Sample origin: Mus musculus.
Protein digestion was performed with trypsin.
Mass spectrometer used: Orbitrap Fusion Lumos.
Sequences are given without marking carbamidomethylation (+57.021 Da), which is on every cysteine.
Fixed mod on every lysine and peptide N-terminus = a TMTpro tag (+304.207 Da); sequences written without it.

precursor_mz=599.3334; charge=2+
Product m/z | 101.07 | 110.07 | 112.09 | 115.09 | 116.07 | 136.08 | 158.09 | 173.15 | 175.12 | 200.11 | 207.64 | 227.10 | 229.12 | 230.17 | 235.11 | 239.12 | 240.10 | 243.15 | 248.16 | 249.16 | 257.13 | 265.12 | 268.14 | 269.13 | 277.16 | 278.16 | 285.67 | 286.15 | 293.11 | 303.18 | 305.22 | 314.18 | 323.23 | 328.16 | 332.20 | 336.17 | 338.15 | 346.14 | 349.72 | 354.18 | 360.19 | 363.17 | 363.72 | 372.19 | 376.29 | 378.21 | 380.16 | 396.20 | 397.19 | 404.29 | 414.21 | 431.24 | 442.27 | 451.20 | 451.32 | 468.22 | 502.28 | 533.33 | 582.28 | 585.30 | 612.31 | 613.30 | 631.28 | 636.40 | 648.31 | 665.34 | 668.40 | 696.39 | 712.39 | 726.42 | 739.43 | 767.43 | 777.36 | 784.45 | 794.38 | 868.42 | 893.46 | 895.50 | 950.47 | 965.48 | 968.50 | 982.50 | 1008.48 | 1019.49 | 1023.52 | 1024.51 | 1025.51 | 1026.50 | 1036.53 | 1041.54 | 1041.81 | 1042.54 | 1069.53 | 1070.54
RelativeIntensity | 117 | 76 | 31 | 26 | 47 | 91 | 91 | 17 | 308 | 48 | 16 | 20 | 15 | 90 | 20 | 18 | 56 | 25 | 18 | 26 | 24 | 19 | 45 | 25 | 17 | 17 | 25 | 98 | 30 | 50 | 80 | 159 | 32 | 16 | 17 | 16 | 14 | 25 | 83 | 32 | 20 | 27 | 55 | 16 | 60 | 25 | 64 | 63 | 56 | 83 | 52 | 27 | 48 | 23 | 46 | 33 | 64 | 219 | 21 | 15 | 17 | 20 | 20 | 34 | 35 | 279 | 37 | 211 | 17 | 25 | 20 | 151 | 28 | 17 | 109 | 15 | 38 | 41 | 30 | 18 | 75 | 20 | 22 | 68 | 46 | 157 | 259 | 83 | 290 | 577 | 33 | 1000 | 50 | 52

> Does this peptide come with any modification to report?
No, none to report.

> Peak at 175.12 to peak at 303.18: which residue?
That is a gap of 128.06, so it matches glutamine (Q) (residue mass 128.06).

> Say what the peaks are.
101.07 immonium Q, 112.09 immonium R-NH3, 136.08 immonium Y, 158.09 y1-NH3+, 175.12 y1+, 286.15 y2-NH3+, 303.18 y2+, 305.22 cleaved tag, 328.16 internal-AQQ, 363.17 internal-YAQ, 376.29 a1+, 404.29 b1+, 414.21 y3-NH3+, 431.24 y3+, 502.28 y4+, 533.33 b2+, 648.31 y5-NH3+, 665.34 y5+, 668.40 a3+, 696.39 b3+, 739.43 a4+, 767.43 b4+, 777.36 y6-NH3+, 794.38 y6+, 895.50 b5+

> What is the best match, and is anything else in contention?
1. VEYAQQR: 99%

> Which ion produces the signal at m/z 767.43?
At m/z 767.43 the ion is b4+, which denotes the first 4 residues (VEYA), charge 1+.